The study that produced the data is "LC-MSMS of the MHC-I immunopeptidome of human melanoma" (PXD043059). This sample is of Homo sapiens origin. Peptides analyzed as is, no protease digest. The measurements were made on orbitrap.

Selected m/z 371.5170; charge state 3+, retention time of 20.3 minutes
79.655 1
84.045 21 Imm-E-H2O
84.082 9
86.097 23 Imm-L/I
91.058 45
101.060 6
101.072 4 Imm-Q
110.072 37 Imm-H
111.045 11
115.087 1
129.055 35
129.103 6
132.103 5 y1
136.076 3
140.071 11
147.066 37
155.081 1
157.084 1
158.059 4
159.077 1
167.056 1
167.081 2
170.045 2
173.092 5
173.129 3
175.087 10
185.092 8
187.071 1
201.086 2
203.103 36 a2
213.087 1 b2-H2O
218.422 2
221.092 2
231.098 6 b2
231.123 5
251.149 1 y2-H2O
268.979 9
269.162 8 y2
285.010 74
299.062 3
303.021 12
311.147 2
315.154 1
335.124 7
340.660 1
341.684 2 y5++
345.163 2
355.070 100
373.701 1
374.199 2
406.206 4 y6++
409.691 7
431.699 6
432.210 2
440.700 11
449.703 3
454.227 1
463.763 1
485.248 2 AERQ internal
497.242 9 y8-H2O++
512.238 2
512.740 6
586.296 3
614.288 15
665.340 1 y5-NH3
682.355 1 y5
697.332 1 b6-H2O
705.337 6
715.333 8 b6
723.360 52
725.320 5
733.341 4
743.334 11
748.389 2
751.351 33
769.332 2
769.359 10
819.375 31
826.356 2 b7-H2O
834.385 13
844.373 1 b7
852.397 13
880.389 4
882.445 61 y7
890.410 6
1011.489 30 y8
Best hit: TEAERQEHI
Conf.: high
Modified residues: none | Monoisotopic mass: 1111.5258 Da | Cleavages seen: 7 of 8 | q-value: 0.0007 | Protein's organism: Homo sapiens | Order not fixed by the main ion series: R5-Q6